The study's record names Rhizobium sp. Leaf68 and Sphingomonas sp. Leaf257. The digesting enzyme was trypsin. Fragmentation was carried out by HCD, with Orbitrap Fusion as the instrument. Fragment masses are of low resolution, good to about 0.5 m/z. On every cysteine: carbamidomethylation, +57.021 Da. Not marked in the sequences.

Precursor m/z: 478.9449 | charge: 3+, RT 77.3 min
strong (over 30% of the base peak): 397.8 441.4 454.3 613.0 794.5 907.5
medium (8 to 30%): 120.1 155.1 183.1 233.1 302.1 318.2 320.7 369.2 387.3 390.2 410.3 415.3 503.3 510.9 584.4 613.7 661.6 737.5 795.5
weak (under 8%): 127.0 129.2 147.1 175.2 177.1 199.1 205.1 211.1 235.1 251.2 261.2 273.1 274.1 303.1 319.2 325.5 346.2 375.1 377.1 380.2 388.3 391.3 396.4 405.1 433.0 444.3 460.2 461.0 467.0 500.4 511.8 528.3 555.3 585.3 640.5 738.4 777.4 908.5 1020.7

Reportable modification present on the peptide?
No reportable modification.

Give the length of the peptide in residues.
Peptide length = 14 residues.

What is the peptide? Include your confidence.
LPGFIIGPHLASGR
Conf.: 0.99

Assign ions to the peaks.
y1	175.2
y4	390.2
y5	503.3
y6	640.5
y6++	320.7
y7	737.5
y7++	369.2
y8	794.5
y8++	397.8
y9	907.5
y9++	454.3
y10	1020.7
y10++	510.9
y11++	584.4
y12++	613.0
y13++	661.6
y13+++	441.4
b2	211.1
b4	415.3
b5	528.3
b9++	467.0
y3-NH3	302.1
a2	183.1
a4	387.3
F immonium	120.1
y4 isotope	391.3
y7 isotope	738.4
y9 isotope	908.5

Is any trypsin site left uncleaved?
Zero.